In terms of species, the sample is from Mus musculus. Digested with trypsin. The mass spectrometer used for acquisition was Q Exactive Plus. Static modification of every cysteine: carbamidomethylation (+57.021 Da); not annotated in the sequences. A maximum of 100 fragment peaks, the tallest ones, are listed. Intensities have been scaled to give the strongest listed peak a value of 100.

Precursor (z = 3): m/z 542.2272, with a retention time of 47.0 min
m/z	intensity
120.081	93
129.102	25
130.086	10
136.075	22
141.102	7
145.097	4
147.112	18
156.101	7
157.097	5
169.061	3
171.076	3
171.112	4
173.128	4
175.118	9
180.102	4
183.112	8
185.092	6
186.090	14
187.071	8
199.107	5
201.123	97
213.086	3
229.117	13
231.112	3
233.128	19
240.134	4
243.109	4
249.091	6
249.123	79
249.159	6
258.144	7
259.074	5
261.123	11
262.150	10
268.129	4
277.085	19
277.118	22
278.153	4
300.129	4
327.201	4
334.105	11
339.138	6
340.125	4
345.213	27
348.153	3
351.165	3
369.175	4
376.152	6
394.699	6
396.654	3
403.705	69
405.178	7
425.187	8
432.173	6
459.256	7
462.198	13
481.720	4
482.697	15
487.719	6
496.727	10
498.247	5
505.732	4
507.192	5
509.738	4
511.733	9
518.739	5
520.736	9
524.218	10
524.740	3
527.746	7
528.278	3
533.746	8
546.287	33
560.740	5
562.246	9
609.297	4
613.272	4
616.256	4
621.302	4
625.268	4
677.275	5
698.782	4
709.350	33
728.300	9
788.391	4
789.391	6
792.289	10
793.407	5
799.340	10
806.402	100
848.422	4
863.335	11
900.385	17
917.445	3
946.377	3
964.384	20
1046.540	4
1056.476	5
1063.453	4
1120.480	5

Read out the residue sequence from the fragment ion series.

Precursor record: m/z 542.2272 | charge 3+ | neutral mass 1623.660 Da.

y ions: C-terminus first, starting mass water plus a proton (19.018):
y1 147.112: +128.094 = K
y2 278.153: +131.041 = M
y3 425.187: +147.034 = M(+15.99)
y4 562.246: +137.059 = H
y5 677.275: +115.029 = D
y 863.335: +186.060 = a mass that would fit W, or A + D, or E + G
y 964.384: +101.049 = T
y 1063.453: +99.069 = V
y 1120.480: +57.027 = G
Mass difference, last y ion to MH+: 504.19 = a gap, not read here

b series, N-terminal residue first, counted from a proton (1.007):
b2 229.117: +228.110 = a mass that would fit D + L/I, or E + V, or M + P
b3 376.152: +147.035 = M(+15.99)

Between the cleavages of b 376.152 and y 1120.480, by the precursor mass: 129.04 = E

Together the steps give [gap 228.110]M(ox)EGVT[gap 186.060]DHM(ox)MK, with each open stretch written as its mass.

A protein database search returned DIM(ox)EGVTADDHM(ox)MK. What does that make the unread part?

228.110 Da is DI, whose residues add up to 228.111.
186.060 Da is AD, whose residues add up to 186.064.
Its calculated mass is 1623.658 Da, and the precursor gives 1623.660.

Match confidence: 95%
Assignments:
* 129.102 = y1-H2O
* 130.086 = y1-NH3
* 147.112 = y1
* 201.123 = a2
* 229.117 = b2
* 240.134 = int. GVT-H2O
* 258.144 = int. GVT
* 261.123 = y2-NH3
* 278.153 = y2
* 334.105 = int. M(ox)EG
* 339.138 = y5²⁺
* 348.153 = a3
* 376.152 = b3
* 396.654 = y6²⁺
* 425.187 = y3
* 432.173 = y7²⁺
* 482.697 = y8²⁺
* 498.247 = y4-CH4SO
* 560.740 = y10²⁺
* 562.246 = y4
* 613.272 = y5-CH4SO
* 616.256 = y11-H2O²⁺
* 625.268 = y11²⁺
* 677.275 = y5
* 698.782 = y12²⁺
* 728.300 = y6-CH4SO
* 799.340 = y7-CH4SO
* 863.335 = y7
* 900.385 = y8-CH4SO
* 946.377 = y8-H2O
* 964.384 = y8
* 1056.476 = y10-CH4SO
* 1063.453 = y9
* 1120.480 = y10
Probable second peptide in the scan: FEPYSNPTK, 2+, precursor 541.76. Ions: b2 277.118, y3 345.213, y4 459.256, y5 546.287, y6 709.350, y7 806.402